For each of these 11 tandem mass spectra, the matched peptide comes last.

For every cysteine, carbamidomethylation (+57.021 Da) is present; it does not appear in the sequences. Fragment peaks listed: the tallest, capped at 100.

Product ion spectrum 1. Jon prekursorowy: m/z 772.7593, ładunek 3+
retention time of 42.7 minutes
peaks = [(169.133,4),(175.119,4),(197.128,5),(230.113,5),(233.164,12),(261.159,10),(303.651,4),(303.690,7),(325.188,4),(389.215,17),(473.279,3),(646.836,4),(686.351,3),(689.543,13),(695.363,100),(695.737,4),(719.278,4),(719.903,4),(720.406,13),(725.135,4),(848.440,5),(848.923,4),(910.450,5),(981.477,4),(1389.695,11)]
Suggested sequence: FLQLTQPVPPTLAHNADAVQR
Estimated confidence: very likely
Bonds covered: 8 of 20
Ion assignments:
175.119 → y1
473.279 → y4
910.450 → y8
981.477 → y9
646.836 → y12++
695.363 → y13++
261.159 → b2
389.215 → b3
686.351 → y13-H2O++
848.440 → y16-H2O++
233.164 → a2
169.133 → internal-PV-CO
197.128 → internal-PV
230.113 → internal-TQ
325.188 → internal-QPV

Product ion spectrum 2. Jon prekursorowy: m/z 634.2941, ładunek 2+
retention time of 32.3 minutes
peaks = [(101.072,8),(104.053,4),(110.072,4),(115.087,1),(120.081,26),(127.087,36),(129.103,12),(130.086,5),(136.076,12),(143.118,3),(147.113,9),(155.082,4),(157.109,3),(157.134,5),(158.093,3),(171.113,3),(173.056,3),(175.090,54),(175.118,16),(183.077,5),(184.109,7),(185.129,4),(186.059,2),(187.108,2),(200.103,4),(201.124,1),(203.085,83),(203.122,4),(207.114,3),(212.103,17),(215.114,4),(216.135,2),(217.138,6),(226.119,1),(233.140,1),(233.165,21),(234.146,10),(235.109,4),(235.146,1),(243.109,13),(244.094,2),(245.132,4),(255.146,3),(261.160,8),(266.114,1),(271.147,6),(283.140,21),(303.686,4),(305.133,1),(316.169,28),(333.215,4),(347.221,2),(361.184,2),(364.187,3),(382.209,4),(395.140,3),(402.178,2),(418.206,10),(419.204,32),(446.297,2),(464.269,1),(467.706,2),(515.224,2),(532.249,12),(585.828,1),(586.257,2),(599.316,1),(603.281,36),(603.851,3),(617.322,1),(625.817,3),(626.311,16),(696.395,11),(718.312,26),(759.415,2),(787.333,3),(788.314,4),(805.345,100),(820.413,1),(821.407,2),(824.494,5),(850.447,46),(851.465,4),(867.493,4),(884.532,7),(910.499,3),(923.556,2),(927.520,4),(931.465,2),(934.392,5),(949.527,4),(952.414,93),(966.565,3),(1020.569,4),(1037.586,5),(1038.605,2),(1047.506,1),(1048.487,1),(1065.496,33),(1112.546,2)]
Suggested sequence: AMLFSDANGGER
Estimated confidence: near certain
Bonds covered: 9 of 11
Ion assignments:
175.118 → y1
361.184 → y3
418.206 → y4
532.249 → y5
603.281 → y6
718.312 → y7
805.345 → y8
952.414 → y9
1065.496 → y10
203.085 → b2
316.169 → b3
157.109 → y1-H2O
158.093 → y1-NH3
515.224 → y5-NH3
586.257 → y6-NH3
787.333 → y8-H2O
788.314 → y8-NH3
467.706 → y9-H2O++
175.090 → a2
207.114 → internal-FS-CO
217.138 → internal-ML-CO
233.165 → internal-LF-CO
235.109 → internal-FS
243.109 → internal-ANG
244.094 → internal-GGE
245.132 → internal-ML
261.160 → internal-LF
104.053 → immonium M
120.081 → immonium F

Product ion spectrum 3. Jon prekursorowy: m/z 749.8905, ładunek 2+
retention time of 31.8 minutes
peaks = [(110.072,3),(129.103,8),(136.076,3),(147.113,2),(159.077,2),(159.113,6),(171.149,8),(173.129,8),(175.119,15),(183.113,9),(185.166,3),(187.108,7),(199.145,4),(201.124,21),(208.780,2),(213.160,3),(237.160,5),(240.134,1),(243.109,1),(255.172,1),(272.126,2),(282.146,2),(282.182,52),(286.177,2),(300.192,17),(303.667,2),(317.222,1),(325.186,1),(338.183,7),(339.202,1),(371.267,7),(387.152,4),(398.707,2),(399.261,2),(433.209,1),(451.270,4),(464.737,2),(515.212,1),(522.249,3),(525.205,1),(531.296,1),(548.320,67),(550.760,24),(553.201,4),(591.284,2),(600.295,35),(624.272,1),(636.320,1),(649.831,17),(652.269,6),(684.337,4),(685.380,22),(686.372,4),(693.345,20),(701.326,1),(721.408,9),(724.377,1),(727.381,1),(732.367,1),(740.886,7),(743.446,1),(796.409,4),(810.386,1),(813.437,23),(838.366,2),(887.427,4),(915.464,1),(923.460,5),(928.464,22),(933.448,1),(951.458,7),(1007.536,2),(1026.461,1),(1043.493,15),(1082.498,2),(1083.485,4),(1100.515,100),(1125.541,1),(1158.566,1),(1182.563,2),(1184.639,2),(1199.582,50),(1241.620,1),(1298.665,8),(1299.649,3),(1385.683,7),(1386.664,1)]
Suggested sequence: ISVVGDDQHPLYR
Estimated confidence: near certain
Bonds covered: 12 of 12
Ion assignments:
175.119 → y1
338.183 → y2
451.270 → y3
548.320 → y4
685.380 → y5
813.437 → y6
928.464 → y7
464.737 → y7++
1043.493 → y8
522.249 → y8++
1100.515 → y9
550.760 → y9++
1199.582 → y10
600.295 → y10++
649.831 → y11++
1385.683 → y12
693.345 → y12++
201.124 → b2
300.192 → b3
399.261 → b4
951.458 → b9
531.296 → y4-NH3
796.409 → y6-NH3
398.707 → y6-NH3++
1026.461 → y8-NH3
1082.498 → y9-H2O
1083.485 → y9-NH3
1182.563 → y10-NH3
591.284 → y10-H2O++
684.337 → y12-H2O++
183.113 → b2-H2O
282.182 → b3-H2O
933.448 → b9-H2O
173.129 → a2
371.267 → a4
923.460 → a9
740.886 → precursor-H2O++
159.113 → internal-SV-CO
171.149 → internal-VV-CO
187.108 → internal-SV
199.145 → internal-VV
272.126 → internal-VGD
286.177 → internal-SVV
387.152 → internal-VGDD
110.072 → immonium H
136.076 → immonium Y

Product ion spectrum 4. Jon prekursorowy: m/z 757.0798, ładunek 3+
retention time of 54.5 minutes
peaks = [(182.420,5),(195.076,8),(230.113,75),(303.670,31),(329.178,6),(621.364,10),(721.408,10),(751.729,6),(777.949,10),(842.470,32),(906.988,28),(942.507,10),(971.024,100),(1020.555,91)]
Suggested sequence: TQVGAEEIAEVVSRATGIPVSR
Estimated confidence: very likely
Bonds covered: 8 of 21
Ion assignments:
621.364 → y12++
721.408 → y14++
777.949 → y15++
842.470 → y16++
906.988 → y17++
942.507 → y18++
971.024 → y19++
1020.555 → y20++
230.113 → b2
329.178 → b3

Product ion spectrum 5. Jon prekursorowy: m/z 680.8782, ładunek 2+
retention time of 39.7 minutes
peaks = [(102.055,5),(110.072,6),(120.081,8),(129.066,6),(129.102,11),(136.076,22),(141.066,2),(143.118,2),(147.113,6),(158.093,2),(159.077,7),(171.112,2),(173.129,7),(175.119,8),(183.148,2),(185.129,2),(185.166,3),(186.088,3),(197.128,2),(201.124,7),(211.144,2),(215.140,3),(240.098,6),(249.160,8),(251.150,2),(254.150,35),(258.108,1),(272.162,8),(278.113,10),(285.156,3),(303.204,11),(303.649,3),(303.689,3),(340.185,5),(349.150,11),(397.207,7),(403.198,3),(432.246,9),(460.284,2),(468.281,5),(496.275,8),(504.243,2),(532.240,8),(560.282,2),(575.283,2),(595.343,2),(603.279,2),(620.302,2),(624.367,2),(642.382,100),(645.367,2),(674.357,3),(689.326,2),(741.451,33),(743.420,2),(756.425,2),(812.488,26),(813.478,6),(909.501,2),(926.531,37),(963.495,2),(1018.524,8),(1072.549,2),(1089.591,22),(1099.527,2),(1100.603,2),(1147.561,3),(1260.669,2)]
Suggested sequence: ASIYNAVPLEGVK
Estimated confidence: near certain
Bonds covered: 9 of 12
Ion assignments:
147.113 → y1
303.204 → y3
432.246 → y4
642.382 → y6
741.451 → y7
812.488 → y8
926.531 → y9
1089.591 → y10
159.077 → b2
272.162 → b3
620.302 → b6
129.102 → y1-H2O
624.367 → y6-H2O
909.501 → y9-NH3
141.066 → b2-H2O
254.150 → b3-H2O
532.240 → b5-NH3
603.279 → b6-NH3
143.118 → internal-AV-CO
158.093 → internal-NA-CO
171.112 → internal-AV
173.129 → internal-SI-CO
183.148 → internal-PL-CO
186.088 → internal-NA
197.128 → internal-VP
201.124 → internal-SI
211.144 → internal-PL
278.113 → internal-YN
285.156 → internal-NAV
340.185 → internal-PLE
349.150 → internal-YNA
397.207 → internal-PLEG
496.275 → internal-PLEGV
102.055 → immonium E
136.076 → immonium Y

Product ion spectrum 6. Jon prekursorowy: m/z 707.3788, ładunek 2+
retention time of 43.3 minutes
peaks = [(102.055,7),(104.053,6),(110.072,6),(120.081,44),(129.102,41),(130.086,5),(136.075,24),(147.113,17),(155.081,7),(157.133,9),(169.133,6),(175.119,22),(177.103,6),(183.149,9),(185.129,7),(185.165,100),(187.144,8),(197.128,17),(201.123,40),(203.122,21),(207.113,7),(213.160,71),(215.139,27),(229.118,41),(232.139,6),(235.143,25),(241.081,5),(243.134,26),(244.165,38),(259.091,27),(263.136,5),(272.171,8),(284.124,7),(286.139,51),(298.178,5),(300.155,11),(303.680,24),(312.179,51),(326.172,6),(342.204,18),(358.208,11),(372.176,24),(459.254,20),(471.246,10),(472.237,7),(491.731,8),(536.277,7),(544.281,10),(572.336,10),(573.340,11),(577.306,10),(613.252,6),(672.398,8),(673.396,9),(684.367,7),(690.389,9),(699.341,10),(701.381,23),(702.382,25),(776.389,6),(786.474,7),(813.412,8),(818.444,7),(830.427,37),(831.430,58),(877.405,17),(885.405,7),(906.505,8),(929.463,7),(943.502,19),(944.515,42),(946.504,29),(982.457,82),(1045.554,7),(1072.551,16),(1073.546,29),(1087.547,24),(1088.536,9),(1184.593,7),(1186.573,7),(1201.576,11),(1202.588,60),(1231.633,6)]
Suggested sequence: VLEEIEELTNPK
Estimated confidence: near certain
Bonds covered: 10 of 11
Ion assignments:
147.113 → y1
244.165 → y2
358.208 → y3
459.254 → y4
572.336 → y5
701.381 → y6
830.427 → y7
943.502 → y8
1072.551 → y9
1201.576 → y10
213.160 → b2
342.204 → b3
471.246 → b4
129.102 → y1-H2O
130.086 → y1-NH3
684.367 → y6-NH3
813.412 → y7-NH3
185.165 → a2
372.176 → internal-LEE
102.055 → immonium E

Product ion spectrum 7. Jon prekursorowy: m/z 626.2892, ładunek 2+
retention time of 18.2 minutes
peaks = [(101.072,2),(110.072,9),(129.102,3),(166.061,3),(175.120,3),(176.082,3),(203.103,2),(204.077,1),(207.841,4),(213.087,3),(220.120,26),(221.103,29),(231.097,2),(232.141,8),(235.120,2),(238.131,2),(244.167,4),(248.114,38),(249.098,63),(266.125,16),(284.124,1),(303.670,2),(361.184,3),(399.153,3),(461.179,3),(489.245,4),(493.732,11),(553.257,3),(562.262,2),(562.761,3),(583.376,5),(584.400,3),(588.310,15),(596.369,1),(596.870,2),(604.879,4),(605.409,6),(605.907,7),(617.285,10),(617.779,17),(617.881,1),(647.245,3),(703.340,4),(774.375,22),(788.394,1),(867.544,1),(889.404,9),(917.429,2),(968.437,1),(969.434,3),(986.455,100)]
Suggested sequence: QHPDADVQEGR
Estimated confidence: near certain
Bonds covered: 10 of 10
Ion assignments:
175.120 → y1
232.141 → y2
361.184 → y3
489.245 → y4
588.310 → y5
703.340 → y6
774.375 → y7
889.404 → y8
986.455 → y9
493.732 → y9++
562.262 → y10++
266.125 → b2
968.437 → y9-H2O
969.434 → y9-NH3
553.257 → y10-H2O++
248.114 → b2-H2O
249.098 → b2-NH3
461.179 → b4-NH3
647.245 → b6-NH3
101.072 → a1
238.131 → a2
617.285 → precursor-H2O++
617.779 → precursor-NH3++
213.087 → internal-PD
235.120 → internal-HP
284.124 → internal-PDA
399.153 → internal-PDAD
110.072 → immonium H
562.761 → y10++ iso1

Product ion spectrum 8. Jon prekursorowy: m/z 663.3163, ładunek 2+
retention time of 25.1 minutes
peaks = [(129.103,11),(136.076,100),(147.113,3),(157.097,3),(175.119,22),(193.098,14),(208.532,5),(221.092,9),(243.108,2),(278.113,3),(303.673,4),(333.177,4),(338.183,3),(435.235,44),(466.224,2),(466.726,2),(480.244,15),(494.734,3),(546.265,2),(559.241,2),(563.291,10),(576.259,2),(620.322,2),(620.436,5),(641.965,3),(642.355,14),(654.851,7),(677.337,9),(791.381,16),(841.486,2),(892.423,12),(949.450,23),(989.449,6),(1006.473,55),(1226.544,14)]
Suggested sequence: VGYGGTNNQPYR
Estimated confidence: near certain
Bonds covered: 11 of 11
Ion assignments:
175.119 → y1
338.183 → y2
435.235 → y3
563.291 → y4
677.337 → y5
791.381 → y6
892.423 → y7
949.450 → y8
1006.473 → y9
1226.544 → y11
157.097 → b2
546.265 → y4-NH3
466.224 → y8-H2O++
989.449 → y9-NH3
494.734 → y9-H2O++
576.259 → y10-H2O++
129.103 → a2
193.098 → internal-GY-CO
221.092 → internal-GY
243.108 → internal-NQ
278.113 → internal-GYG
136.076 → immonium Y
466.726 → y8-H2O++ iso1

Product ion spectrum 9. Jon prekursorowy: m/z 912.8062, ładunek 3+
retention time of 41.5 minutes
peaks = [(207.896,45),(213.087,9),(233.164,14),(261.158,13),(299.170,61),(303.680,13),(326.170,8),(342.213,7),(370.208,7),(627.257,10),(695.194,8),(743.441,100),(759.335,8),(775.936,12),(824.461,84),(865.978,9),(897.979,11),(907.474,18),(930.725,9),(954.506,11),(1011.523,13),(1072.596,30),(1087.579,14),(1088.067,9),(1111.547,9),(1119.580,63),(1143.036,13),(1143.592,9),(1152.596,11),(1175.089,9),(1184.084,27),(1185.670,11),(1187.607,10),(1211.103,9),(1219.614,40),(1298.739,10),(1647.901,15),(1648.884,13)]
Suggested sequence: LGQAESENLM[Oxidation]PHDLINSKPISSAIR
Estimated confidence: very likely
Bonds covered: 9 of 24
Ion assignments:
743.441 → y7
1072.596 → y10
775.936 → y14++
1647.901 → y15
824.461 → y15++
897.979 → y16++
954.506 → y17++
1119.580 → y20++
1184.084 → y21++
1219.614 → y22++
299.170 → b3
370.208 → b4
342.213 → y3-NH3
865.978 → y16-CH4SO++
1087.579 → y20-CH4SO++
1175.089 → y21-H2O++
1211.103 → y22-NH3++

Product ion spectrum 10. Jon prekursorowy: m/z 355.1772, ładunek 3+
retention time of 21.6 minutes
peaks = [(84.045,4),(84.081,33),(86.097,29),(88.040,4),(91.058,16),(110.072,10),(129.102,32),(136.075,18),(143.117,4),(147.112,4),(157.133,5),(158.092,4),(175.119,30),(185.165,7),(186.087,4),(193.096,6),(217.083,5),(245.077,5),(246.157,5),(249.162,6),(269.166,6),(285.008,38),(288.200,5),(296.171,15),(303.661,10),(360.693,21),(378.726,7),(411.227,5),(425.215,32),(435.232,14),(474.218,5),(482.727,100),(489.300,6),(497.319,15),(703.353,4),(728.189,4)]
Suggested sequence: VDEERPYR
Estimated confidence: near certain
Bonds covered: 6 of 7
Ion assignments:
175.119 → y1
435.232 → y3
296.171 → y4++
360.693 → y5++
425.215 → y6++
482.727 → y7++
158.092 → y1-NH3
703.353 → y5-NH3
474.218 → y7-NH3++
217.083 → internal-DE-CO
245.077 → internal-DE
84.045 → immonium E-H2O
88.040 → immonium D
136.075 → immonium Y

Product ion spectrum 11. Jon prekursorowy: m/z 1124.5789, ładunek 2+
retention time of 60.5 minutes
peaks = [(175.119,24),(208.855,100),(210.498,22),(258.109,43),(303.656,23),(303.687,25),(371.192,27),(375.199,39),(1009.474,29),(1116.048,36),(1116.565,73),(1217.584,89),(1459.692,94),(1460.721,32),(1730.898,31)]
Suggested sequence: EQLFTAVLEHAFSALTDAER
Estimated confidence: very likely
Bonds covered: 5 of 19
Ion assignments:
175.119 → y1
375.199 → y3
1217.584 → y11
258.109 → b2
371.192 → b3
1116.048 → precursor-NH3++

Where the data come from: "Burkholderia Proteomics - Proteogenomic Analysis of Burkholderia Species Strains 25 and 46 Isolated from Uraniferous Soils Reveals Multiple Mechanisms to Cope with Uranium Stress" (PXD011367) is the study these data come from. This sample is of Burkholderia sp. H5.7(2011) origin. Experimental condition: strain: SRS-46; genome: SAMN08567954; material: cells; treatment: uranyl nitrate; dose: 1000 µM uranium; time: 1 day; medium: 4 M medium with 0.04% yeast extract. The digesting enzyme was trypsin. The instrument used was Q Exactive.